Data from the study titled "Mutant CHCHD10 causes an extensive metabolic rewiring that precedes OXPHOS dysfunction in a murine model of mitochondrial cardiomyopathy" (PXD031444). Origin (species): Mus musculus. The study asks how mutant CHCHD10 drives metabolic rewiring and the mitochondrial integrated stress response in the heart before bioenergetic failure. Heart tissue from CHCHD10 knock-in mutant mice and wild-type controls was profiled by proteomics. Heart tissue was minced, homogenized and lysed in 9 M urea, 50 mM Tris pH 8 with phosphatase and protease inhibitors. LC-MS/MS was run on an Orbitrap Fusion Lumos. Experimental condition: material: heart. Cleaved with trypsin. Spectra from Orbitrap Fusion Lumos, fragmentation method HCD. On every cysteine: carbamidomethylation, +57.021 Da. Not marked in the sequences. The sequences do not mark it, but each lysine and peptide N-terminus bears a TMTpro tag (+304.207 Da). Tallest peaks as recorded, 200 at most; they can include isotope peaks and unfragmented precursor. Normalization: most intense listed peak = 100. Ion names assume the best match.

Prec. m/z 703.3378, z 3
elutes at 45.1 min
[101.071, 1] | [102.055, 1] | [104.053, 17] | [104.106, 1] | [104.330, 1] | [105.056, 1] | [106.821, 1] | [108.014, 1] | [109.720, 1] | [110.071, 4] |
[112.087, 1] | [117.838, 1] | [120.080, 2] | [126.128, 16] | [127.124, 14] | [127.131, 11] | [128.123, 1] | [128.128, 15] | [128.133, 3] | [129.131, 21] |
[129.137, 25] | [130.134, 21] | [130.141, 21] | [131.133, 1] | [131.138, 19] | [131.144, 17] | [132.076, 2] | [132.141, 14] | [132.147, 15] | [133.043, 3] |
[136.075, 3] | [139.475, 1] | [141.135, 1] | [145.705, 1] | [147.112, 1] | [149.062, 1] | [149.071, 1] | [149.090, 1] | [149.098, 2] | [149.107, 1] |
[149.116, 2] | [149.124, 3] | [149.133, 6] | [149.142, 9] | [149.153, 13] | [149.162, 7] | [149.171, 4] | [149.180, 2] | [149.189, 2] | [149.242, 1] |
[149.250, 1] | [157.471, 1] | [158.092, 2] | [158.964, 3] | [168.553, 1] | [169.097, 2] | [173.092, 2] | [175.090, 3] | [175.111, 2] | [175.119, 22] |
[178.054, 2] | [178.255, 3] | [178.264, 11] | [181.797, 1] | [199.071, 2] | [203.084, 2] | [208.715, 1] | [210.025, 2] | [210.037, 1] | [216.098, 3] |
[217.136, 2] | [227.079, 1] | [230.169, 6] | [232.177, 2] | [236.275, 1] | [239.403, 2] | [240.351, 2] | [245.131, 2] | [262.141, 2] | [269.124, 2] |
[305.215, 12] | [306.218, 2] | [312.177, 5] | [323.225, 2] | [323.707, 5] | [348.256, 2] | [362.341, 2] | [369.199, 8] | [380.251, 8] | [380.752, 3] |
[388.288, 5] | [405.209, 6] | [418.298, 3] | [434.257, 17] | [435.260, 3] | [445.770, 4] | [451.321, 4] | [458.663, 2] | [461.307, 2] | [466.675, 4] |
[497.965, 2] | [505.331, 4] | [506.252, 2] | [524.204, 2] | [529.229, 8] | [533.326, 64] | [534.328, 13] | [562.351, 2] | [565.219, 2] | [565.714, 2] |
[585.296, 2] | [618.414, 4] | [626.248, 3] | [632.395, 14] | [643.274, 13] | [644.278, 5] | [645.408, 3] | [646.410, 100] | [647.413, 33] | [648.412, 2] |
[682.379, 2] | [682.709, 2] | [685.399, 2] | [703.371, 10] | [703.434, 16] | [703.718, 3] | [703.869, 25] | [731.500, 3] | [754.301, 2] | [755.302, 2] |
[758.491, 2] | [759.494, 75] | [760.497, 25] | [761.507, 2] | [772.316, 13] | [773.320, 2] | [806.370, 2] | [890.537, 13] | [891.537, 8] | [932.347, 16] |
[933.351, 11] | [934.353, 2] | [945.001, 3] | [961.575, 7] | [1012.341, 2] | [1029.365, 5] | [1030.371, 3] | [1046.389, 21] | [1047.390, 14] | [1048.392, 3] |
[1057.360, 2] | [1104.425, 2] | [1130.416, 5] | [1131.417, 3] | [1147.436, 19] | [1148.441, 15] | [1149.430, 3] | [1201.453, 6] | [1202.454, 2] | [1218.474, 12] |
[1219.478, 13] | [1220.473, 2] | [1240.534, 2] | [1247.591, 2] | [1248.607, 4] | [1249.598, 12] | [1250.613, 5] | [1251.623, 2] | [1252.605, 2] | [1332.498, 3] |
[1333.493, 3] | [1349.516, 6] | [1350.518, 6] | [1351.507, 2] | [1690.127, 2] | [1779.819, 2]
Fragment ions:
- 102.055: E immonium
- 104.053: M immonium
- 105.056: M immonium 13C
- 110.071: H immonium
- 112.087: R-NH3 immonium
- 126.128: reporter
- 127.124: reporter
- 127.131: reporter
- 128.123: reporter
- 128.128: reporter
- 128.133: reporter
- 129.131: reporter
- 129.137: reporter
- 130.134: reporter
- 130.141: reporter
- 131.133: reporter
- 131.138: reporter
- 131.144: reporter
- 132.141: reporter
- 132.147: reporter
- 133.043: C(cam) immonium
- 158.092: y(1)-NH3
- 173.092: int(AT)
- 175.090: int(MA-CO)
- 175.119: y(1)
- 203.084: int(MA)
- 216.098: int(TN)
- 217.136: int(IM-CO)
- 245.131: int(IM)
- 305.215: intact tag
- 306.218: intact tag 13C
- 312.177: y(2)
- 369.199: y(3)
- 434.257: b(1)
- 435.260: b(1) 13C
- 466.675: y(7)++
- 505.331: a(2)
- 529.229: y(4)
- 533.326: b(2)
- 534.328: b(2) 13C
- 565.219: y(9)-H2O++
- 565.714: y(9)-NH3++
- 618.414: a(3)
- 626.248: y(5)-NH3
- 643.274: y(5)
- 644.278: y(5) 13C
- 646.410: b(3)
- 647.413: b(3) 13C
- 648.412: b(3) 13C2
- 731.500: a(4)
- 754.301: y(6)-H2O
- 759.494: b(4)
- 760.497: b(4) 13C
- 761.507: b(4) 13C2
- 772.316: y(6)
- 773.320: y(6) 13C
- 890.537: b(5)
- 891.537: b(5) 13C
- 932.347: y(7)
- 933.351: y(7) 13C
- 934.353: y(7) 13C2
- 961.575: b(6)
- 1029.365: y(8)-NH3
- 1030.371: y(8)-NH3 13C
- 1046.389: y(8)
- 1047.390: y(8) 13C
- 1048.392: y(8) 13C2
- 1130.416: y(9)-NH3
- 1131.417: y(9)-NH3 13C
- 1147.436: y(9)
- 1148.441: y(9) 13C
- 1201.453: y(10)-NH3
- 1202.454: y(10)-NH3 13C
- 1218.474: y(10)
- 1219.478: y(10) 13C
- 1220.473: y(10) 13C2
- 1332.498: y(11)-NH3
- 1333.493: y(11)-NH3 13C
- 1349.516: y(11)
- 1350.518: y(11) 13C
- 1779.819: b(13)-NH3
Proposed peptide: EVIIMATNCENCGHR, 0.99
PTMs: only the fixed ones | Elemental formula: C79[13C]7H143N25[15N]2O28S3 | Theoretical neutral mass: 2106.9934 Da | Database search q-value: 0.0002 | Source protein: Zinc finger protein ZPR1 (Zpr1, Q62384) | Protein positions: 280-294 | Taxon: Mus musculus | Stretches of unproven order: none